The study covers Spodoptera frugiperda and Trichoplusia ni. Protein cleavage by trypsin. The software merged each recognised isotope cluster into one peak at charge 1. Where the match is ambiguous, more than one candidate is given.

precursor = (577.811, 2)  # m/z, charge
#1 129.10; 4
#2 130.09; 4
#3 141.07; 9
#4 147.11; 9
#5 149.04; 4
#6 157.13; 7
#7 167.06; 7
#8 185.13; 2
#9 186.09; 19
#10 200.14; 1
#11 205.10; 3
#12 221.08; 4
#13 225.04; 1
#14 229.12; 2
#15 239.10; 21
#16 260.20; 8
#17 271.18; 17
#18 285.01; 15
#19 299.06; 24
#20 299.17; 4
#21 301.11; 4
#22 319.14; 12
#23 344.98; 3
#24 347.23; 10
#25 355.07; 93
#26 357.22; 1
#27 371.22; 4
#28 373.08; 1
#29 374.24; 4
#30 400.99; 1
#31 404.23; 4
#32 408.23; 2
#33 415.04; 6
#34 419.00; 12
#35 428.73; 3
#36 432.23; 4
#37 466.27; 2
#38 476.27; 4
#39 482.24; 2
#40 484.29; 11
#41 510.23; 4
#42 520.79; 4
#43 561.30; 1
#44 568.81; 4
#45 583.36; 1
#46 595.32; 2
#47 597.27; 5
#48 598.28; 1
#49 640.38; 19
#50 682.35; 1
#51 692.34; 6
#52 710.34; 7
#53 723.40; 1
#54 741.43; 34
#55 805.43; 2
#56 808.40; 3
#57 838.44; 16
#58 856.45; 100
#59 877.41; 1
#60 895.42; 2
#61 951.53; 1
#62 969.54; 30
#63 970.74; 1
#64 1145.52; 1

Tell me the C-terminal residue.
Lysine (K)

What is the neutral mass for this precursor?
From (m/z − 1.00728) × 2 we get 1153.607 Da.

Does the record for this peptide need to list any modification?
No, there is none to report.

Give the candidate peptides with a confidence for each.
{"GGAIDTGVHSIK": "confident"}

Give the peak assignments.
[(129.10, "y1-H2O"), (130.09, "y1-NH3"), (147.11, "y1"), (157.13, "AI-CO internal"), (185.13, "AI internal"), (186.09, "b3"), (229.12, "ID internal"), (260.20, "y2"), (271.18, "a4"), (299.17, "b4"), (347.23, "y3"), (371.22, "y7++"), (428.73, "y8++"), (466.27, "y4-H2O"), (476.27, "y9-H2O++"), (484.29, "y4"), (520.79, "y10++"), (568.81, "prec-H2O++"), (583.36, "y5"), (640.38, "y6"), (741.43, "y7"), (808.40, "b9"), (838.44, "y8-H2O"), (856.45, "y8"), (877.41, "b10-H2O"), (895.42, "b10"), (951.53, "y9-H2O"), (969.54, "y9")]

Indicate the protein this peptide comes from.
Nucleolar protein dao-5 isoform X2 (LOC118281650, A0A9R0DK77, Spodoptera frugiperda), residues 684 to 695 (shared; other genes: 1).